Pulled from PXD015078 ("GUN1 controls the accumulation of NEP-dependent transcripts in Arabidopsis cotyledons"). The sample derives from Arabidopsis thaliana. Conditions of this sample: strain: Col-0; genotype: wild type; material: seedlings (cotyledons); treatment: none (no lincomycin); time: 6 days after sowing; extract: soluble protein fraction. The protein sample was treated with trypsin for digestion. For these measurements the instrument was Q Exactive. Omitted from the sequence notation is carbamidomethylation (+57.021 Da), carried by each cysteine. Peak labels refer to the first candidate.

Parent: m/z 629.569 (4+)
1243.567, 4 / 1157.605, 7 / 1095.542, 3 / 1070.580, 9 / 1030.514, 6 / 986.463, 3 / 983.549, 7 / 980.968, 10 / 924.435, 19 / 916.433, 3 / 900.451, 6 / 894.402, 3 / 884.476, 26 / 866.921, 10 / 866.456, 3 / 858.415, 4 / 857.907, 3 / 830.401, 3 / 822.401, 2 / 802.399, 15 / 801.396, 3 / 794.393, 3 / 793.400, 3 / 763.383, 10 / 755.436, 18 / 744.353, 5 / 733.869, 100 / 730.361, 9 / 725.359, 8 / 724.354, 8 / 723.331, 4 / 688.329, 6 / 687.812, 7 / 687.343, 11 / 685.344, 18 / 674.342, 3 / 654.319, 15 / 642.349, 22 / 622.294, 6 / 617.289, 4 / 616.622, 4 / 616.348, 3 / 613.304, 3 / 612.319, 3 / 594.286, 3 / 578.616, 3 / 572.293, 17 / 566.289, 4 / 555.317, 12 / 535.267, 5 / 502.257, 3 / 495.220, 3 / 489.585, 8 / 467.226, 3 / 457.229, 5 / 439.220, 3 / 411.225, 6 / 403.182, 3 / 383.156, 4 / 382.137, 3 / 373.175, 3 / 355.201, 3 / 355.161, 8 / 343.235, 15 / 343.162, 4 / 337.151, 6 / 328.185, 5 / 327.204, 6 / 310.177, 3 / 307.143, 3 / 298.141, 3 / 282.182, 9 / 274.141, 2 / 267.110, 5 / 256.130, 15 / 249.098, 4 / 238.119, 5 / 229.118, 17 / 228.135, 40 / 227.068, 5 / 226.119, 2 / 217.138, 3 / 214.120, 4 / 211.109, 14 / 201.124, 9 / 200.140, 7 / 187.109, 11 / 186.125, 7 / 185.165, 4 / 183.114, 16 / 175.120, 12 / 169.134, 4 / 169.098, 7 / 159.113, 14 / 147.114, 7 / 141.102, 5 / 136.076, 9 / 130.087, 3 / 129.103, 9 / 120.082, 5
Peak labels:
mz,ion
175.120,y(1) +R
674.342,y(6)
900.451,y(8) +PE
572.293,y(10)^2 +SR
685.344,y(12)^2 +PE
457.229,y(12)^3
733.869,y(13)^2 +P
489.585,y(13)^3
802.399,y(14)^2 +H
535.267,y(14)^3
866.921,y(15)^2 +E
924.435,y(16)^2 +D
616.622,y(16)^3
980.968,y(17)^2 +I
654.319,y(17)^3
1030.514,y(18)^2 +V
687.343,y(18)^3
763.383,y(20)^3 +VE
801.396,y(21)^3 +N
228.135,b(2) +LN
327.204,b(3) +V
555.317,b(5) +EV
730.361,b(13)^2
725.359,y(13)-NH3^2
793.400,y(14)-H2O^2
857.907,y(15)-H2O^2
858.415,y(15)-NH3^2
211.109,b(2)-NH3
310.177,b(3)-NH3
439.220,b(4)-NH3
200.140,a(2)
186.125,int. NV-CO
201.124,int. VE-CO
214.120,int. NV
229.118,int. VE
249.098,int. EH-H2O
267.110,int. EH
343.162,int. NVE
382.137,int. DEH
495.220,int. IDEH
Peptide call: LNVEVIDEHPPESRPESSPVER (confidence 99%)
Modified residues: none | Bonds covered: 15 of 21 | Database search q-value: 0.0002